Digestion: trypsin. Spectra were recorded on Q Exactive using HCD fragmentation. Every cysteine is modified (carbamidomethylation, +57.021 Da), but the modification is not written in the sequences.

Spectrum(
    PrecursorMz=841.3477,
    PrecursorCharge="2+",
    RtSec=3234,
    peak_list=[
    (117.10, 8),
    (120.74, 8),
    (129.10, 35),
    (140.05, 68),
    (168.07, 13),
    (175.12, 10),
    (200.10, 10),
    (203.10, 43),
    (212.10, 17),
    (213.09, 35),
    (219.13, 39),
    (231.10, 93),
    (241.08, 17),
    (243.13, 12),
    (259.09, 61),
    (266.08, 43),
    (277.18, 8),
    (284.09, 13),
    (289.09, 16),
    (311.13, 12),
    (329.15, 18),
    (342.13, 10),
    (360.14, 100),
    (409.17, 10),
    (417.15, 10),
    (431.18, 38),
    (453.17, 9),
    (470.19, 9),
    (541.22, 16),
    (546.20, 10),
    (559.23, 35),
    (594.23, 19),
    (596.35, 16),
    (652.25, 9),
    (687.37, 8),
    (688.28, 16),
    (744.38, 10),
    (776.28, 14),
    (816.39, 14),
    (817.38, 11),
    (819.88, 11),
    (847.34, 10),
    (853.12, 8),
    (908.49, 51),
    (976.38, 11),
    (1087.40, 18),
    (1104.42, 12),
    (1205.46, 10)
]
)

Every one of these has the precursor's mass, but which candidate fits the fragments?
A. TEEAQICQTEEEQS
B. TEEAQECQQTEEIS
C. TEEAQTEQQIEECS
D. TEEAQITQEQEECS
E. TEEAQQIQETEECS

Answer B: TEEAQECQQTEEIS. In terms of matched b and y ions, the counts are 4 for A, 7 for B, 5 for C, 5 for D and 5 for E.

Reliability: 99%
Assignments: 219.13 (y2+), 231.10 (b2+), 360.14 (b3+), 431.18 (b4+), 559.23 (b5+), 688.28 (b6+), 1104.42 (b9+), 213.09 (b2-H2O+), 342.13 (b3-H2O+), 541.22 (b5-H2O+), 1087.40 (b9-NH3+), 203.10 (a2+), 200.10 (internal-AQ), 241.08 (internal-EE-H2O), 243.13 (internal-EI), 259.09 (internal-EE), 289.09 (internal-CQ), 311.13 (internal-EAQ-H2O), 329.15 (internal-EAQ), 417.15 (internal-CQQ), 546.20 (internal-QECQ)